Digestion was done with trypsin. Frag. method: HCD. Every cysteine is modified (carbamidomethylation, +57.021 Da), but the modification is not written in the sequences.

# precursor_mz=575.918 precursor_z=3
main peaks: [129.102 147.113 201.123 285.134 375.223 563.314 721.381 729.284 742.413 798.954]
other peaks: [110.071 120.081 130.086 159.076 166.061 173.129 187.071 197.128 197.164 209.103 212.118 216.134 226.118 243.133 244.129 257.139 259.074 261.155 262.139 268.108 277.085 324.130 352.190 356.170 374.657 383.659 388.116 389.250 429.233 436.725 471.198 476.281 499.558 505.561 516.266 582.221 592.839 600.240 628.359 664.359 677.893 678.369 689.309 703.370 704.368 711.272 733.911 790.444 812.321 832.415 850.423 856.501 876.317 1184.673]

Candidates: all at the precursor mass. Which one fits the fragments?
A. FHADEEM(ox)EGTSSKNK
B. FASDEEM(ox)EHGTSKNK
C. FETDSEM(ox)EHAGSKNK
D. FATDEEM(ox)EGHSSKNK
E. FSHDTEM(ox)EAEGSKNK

A, FHADEEM(ox)EGTSSKNK.

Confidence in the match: 0.99
Ions assigned: y1 147.113; y2 261.155; y3 389.250; y4 476.281; y5 563.314; y6 664.359; y7 721.381; y8 850.423; b2 285.134; b3 356.170; b4 471.198; b5 600.240; b6 729.284; b7 876.317; b10++ 582.221; y1-H2O 129.102; y1-NH3 130.086; y2-NH3 244.129; y7-H2O 703.370; y7-H2O++ 352.190; y8-H2O 832.415; b6-H2O 711.272; b7-CH4SO 812.321; a2 257.139; internal-GT 159.076; internal-AD 187.071; internal-HA 209.103; internal-SK 216.134; internal-EM(ox)-H2O 259.074; internal-EM(ox) 277.085; internal-HAD 324.130; imm(H) 110.071; imm(F) 120.081